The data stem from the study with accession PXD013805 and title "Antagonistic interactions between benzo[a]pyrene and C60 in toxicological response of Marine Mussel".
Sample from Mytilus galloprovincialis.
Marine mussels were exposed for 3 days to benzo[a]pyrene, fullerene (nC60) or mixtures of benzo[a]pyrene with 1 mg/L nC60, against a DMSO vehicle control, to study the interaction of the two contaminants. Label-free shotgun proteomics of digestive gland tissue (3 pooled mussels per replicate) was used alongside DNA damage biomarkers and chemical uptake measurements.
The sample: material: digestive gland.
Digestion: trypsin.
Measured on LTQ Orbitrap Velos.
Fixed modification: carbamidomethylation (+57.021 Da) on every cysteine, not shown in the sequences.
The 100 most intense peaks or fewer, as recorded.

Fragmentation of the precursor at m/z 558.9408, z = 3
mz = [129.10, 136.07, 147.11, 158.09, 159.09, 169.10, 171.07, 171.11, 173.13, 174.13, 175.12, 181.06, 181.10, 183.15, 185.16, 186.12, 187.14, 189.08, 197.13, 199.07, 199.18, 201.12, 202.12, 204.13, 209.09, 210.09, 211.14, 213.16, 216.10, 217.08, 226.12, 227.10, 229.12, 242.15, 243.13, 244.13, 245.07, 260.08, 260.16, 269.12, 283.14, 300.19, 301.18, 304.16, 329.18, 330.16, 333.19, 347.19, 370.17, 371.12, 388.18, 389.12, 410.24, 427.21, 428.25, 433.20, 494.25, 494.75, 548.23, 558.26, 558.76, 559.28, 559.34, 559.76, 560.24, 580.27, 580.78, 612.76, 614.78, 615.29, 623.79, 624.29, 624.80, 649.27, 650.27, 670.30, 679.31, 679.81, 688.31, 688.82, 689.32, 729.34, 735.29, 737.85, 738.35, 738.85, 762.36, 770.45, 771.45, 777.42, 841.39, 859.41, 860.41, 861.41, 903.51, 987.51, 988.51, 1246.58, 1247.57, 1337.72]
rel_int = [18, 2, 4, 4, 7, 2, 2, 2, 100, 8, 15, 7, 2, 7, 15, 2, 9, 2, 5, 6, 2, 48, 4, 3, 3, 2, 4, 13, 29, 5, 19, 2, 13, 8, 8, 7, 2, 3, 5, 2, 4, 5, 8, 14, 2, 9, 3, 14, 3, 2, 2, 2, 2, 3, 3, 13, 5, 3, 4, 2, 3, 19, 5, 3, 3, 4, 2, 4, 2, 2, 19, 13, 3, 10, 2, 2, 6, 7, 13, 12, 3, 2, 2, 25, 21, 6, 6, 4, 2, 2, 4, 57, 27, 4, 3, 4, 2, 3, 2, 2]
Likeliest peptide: SIVESGDKPLTDEER
Probability: 99%
Could also be: nothing close
Formula: C69H115N19O29
Intensity explained: 68%
Taxon: Mytilus galloprovincialis
Neutral mass: 1673.801 Da
Order taken from the database: S1-I2, G6-D7
Interpreted peaks: {"175.12": "y(1)", "304.16": "y(2)", "433.20": "y(3)", "548.23": "y(4)", "649.27": "y(5)", "762.36": "y(6)", "859.41": "y(7)", "987.51": "y(8)", "494.25": "y(8) 2+", "580.27": "y(10) 2+", "1246.58": "y(11)", "623.79": "y(11) 2+", "737.85": "y(13) 2+", "201.12": "b(2)", "300.19": "b(3)", "688.31": "b(7)", "158.09": "y(1)-NH3", "841.39": "y(7)-H2O", "614.78": "y(11)-H2O 2+", "679.31": "y(12)-H2O 2+", "729.34": "y(13)-NH3 2+", "670.30": "b(7)-H2O", "173.13": "a(2)", "183.15": "PL-CO internal", "185.16": "IV-CO internal", "189.08": "ES-CO internal", "199.07": "ES-H2O internal", "211.14": "PL internal", "213.16": "IV internal", "217.08": "ES internal", "229.12": "VE internal", "244.13": "DK internal", "245.07": "DE internal", "260.08": "SGD internal", "330.16": "LTD internal", "388.18": "SGDK internal", "389.12": "ESGD internal", "427.21": "PLTD internal", "174.13": "a(2) iso1", "202.12": "b(2) iso1", "494.75": "y(8) 2+ iso1", "615.29": "y(11)-H2O 2+ iso1", "624.29": "y(11) 2+ iso1", "624.80": "y(11) 2+ iso2", "650.27": "y(5) iso1", "679.81": "y(12)-H2O 2+ iso1", "689.32": "b(7) iso1", "738.35": "y(13) 2+ iso1", "738.85": "y(13) 2+ iso2", "860.41": "y(7) iso1", "861.41": "y(7) iso2", "988.51": "y(8) iso1"}